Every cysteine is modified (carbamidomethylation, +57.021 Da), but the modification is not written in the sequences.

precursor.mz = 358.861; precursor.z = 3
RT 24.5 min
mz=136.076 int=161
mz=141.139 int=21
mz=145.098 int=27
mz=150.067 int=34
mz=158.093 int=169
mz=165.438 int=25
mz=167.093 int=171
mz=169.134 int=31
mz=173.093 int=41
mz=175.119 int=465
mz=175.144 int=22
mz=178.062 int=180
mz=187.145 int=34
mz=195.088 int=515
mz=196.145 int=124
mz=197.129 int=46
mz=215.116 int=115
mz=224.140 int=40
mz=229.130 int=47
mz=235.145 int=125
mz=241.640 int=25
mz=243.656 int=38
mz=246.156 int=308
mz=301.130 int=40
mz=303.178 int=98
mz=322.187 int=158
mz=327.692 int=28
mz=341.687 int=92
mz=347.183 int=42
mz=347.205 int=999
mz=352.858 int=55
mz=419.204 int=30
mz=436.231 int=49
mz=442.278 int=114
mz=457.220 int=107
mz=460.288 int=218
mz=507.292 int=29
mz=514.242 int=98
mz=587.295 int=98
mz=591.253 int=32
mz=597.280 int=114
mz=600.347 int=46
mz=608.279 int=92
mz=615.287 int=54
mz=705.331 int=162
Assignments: 175.119 [y1 +R], 246.156 [y2 +A], 347.205 [y3 +T], 460.288 [y4 +L], 195.088 [b2 +GH], 457.220 [b4 +YV], 514.242 [b5 +G], 615.287 [b6 +T], 158.093 [y1-NH3], 229.130 [y2-NH3], 442.278 [y4-H2O], 600.347 [y6-H2O], 597.280 [b6-H2O], 167.093 [a2], 587.295 [a6], 352.858 [prec-H2O+++], 145.098 [int(TA-CO)], 173.093 [int(TA)], 301.130 [int(HY)], 136.076 [imm(Y)]
Suggested sequence: GHYVGTLTAR
Certainty: near certain, 99%
Molecular formula: C47H75N15O14
Calculated mass: 1073.5618 Da
Explained intensity: 70%
Backbone bonds with an ion: 7 of 9
Protein match: Nebulin (Neb, A0A571BF58)
Precursor neutral mass: 1073.561 Da
Order not shown by the fragments: G1-H2, Y3-V4

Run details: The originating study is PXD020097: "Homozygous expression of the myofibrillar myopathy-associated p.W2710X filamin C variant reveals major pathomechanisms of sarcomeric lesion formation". Sample organism: Mus musculus. Laser microdissection of type I and II soleus fiber sarcoplasm; formic acid lysis, reduction/alkylation, tryptic digestion; ~200 ng peptides on UltiMate 3000 nano LC coupled to Q Exactive, label-free DDA; Mascot search, spectral counting. Experimental condition: material: soleus muscle fiber sarcoplasm, laser-microdissected; extract: tryptic digest. Peptides were produced with trypsin as the protease. Acquired on Q Exactive.